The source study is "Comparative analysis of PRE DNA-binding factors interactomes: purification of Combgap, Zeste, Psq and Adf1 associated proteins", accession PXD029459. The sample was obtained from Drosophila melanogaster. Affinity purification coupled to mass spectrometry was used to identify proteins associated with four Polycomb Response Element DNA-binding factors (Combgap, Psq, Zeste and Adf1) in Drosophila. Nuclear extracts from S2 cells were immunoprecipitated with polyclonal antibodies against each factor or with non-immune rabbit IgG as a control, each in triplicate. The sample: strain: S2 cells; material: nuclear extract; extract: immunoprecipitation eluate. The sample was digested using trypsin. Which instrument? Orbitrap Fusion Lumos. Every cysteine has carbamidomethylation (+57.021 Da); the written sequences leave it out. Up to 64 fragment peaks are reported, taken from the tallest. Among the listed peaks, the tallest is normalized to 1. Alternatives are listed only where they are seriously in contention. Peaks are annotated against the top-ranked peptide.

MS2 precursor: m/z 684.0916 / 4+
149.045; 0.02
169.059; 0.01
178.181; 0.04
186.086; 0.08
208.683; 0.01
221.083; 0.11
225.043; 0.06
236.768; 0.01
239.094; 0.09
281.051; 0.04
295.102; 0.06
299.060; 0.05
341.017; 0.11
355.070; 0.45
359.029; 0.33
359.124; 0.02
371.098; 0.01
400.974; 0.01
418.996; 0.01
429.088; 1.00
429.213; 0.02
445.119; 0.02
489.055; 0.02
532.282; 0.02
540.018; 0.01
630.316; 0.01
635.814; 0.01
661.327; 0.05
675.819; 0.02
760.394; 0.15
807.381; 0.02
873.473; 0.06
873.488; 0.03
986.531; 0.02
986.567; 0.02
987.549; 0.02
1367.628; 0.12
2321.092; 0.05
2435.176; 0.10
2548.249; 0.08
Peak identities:
b2-17 169.06
b2 186.09
y5 532.28
y6 661.33
y7 760.39
y8 873.47
y18-18^2+ 986.53
y9 986.57
y22 2435.18
y23 2548.25
Candidate: ANLNTDDRSM(ox)LDSGQLLIVEGDGRK
ID confidence: probable
Modifications: oxidation on M10
Formula: C111H189N35O43S
Precursor mass error: -1.0 ppm
Intensity explained: 18%
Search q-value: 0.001
Protein match: Protein-L-isoaspartate(D-aspartate) O-methyltransferase (Pcmt, Q27869)
Residues whose order the peaks leave open: A1-N2, N4-L16, G21-K25